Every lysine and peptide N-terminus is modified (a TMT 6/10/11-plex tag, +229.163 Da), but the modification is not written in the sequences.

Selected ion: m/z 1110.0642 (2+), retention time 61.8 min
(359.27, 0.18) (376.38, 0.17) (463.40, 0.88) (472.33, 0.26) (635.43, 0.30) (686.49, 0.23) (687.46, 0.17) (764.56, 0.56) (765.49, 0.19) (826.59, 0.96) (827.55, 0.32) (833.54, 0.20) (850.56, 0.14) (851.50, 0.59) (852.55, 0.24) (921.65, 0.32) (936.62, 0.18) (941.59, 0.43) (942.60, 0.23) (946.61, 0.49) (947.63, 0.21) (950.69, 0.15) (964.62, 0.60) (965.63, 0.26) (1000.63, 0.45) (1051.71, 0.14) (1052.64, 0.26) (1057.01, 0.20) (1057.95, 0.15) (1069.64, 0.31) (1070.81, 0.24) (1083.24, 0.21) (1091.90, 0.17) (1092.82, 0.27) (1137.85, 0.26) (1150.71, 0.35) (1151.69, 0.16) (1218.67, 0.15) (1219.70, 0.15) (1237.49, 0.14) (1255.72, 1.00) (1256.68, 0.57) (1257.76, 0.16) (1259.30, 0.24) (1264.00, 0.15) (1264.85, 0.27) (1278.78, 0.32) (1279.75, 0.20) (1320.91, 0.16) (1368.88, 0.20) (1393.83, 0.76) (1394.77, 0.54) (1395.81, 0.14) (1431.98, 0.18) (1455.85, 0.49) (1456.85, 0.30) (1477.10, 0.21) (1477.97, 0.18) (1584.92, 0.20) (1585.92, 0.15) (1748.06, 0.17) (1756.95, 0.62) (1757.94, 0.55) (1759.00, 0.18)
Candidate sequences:
#1 ELYESIWQN[Deamidated]FTDSK, confident
Mods: deamidation on N9 | Molecular formula: C96[13C]8H153N19[15N]2O32 | Calculated monoisotopic mass: 2218.1200 Da | Mass error: -2.8 ppm | Explained intensity: 75% | Cleavages seen: 11 of 13 | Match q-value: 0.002 | From protein: Angiotensin-converting enzyme (Ace, P09470) | Observed mass: 2218.114 Da
Labelled peaks:
1255.72	y8
826.59	y5
463.40	y2
1393.83	b9
1756.95	b12
964.62	b6
851.50	b5
1256.68	y8 M+1
764.56	b4
1757.94	b12 M+1
1394.77	b9 M+1
1455.85	y10
946.61	b6-H2O
941.59	y6
1150.71	b7
827.55	y5 M+1
1278.78	b8
1069.64	y7
635.43	b3
1456.85	y10 M+1
472.33	b2
1052.64	y7-NH3
965.63	b6 M+1
852.55	b5 M+1
1070.81	y7 M+1
942.60	y6 M+1
947.63	b6-H2O M+1
1584.92	y11
833.54	b5-H2O
1279.75	b8 M+1
1368.88	y9
765.49	b4 M+1
936.62	a6
359.27	b1
1748.06	y12
376.38	y1
1151.69	b7 M+1
1585.92	y11 M+1
1051.71	y7-H2O

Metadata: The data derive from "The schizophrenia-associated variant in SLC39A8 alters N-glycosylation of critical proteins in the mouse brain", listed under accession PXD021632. The sample analysed here came from Mus musculus. Sample conditions: material: cerebral cortex; time: adult; extract: N-glycopeptides (HILIC and multi-lectin enrichment, PNGase F deglycosylated); fraction: 9. The digestion used trypsin. Precursors were fragmented using CID; instrument: Orbitrap Fusion Lumos. Fragments were measured at unit resolution, so match them within 0.5 m/z.